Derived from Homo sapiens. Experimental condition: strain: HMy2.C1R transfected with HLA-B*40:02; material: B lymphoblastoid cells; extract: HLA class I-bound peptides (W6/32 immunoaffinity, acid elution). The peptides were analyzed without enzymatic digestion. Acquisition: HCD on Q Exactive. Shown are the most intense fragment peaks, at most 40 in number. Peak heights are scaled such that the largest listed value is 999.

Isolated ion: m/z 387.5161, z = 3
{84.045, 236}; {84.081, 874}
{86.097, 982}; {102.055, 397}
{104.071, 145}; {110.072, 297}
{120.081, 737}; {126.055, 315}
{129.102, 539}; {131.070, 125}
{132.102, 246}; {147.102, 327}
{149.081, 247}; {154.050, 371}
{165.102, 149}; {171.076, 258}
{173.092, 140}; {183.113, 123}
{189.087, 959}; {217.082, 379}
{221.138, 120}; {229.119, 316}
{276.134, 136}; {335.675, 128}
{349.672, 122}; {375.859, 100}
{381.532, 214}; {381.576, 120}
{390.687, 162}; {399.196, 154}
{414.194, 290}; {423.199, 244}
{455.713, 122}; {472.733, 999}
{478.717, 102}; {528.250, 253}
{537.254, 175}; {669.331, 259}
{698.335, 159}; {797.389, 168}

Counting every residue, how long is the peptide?
Residue count: 9.

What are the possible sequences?
SEFQERHEV - almost certain, 99%

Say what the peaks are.
669.331 [y5] | 797.389 [y6] | 399.196 [y6^2] | 472.733 [y7^2] | 537.254 [y8^2] | 217.082 [b2] | 229.119 [y2-18] | 390.687 [y6-17^2] | 528.250 [y8-18^2] | 189.087 [a2] | 84.045 [immonium E-18] | 102.055 [immonium E] | 110.072 [immonium H] | 120.081 [immonium F]

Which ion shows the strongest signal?
The peak at m/z 472.733 is y7^2: the last 7 residues (FQERHEV), charge 2+.

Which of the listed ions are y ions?
y5, y6, y7 and y8.

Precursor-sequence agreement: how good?
theoretical_mz=387.5159; error=+0.6 ppm.

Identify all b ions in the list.
b2.